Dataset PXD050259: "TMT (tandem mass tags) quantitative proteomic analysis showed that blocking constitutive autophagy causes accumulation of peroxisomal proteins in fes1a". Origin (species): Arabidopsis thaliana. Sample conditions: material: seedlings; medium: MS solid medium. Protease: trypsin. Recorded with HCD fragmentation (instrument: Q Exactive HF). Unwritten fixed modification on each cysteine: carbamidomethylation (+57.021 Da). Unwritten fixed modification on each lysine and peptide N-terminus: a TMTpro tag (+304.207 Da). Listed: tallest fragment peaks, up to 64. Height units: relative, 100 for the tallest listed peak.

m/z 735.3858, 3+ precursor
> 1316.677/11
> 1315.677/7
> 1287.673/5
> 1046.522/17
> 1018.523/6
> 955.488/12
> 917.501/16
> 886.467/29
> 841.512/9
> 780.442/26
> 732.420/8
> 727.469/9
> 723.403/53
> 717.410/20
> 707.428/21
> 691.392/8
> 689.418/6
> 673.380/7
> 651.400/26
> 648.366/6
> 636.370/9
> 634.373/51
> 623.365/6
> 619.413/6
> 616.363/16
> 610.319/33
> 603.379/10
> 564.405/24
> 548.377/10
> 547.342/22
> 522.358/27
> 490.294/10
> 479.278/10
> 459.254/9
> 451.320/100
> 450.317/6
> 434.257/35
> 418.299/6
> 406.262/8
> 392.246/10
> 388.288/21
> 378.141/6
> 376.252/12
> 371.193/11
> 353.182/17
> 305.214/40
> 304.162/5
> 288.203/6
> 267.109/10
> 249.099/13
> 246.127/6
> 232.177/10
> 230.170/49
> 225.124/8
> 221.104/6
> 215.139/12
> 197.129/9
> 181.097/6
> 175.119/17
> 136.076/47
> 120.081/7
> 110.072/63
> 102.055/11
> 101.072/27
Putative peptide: SSMLYCIQHEEAK
Match probability: 99%
Molecular formula: C83[13C]14H156N20[15N]4O29S2; Theoretical neutral mass: 2203.1263 Da; Precursor mass error: +4.2 ppm; Cleavages seen: 10 of 12; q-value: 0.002; Measured neutral mass: 2203.136 Da
Peaks accounted for: Q immonium (101.072); E immonium (102.055); H immonium (110.072); Y immonium (136.076); internal HE-H2O (249.099); internal HE (267.109); whole tag (305.214); b1 (392.246); y1 (451.320); y5++ (459.254); b2 (479.278); y2 (522.358); b3 (610.319); y3-NH3 (634.373); y3 (651.400); b4 (723.403); y4 (780.442); b5 (886.467); y5 (917.501)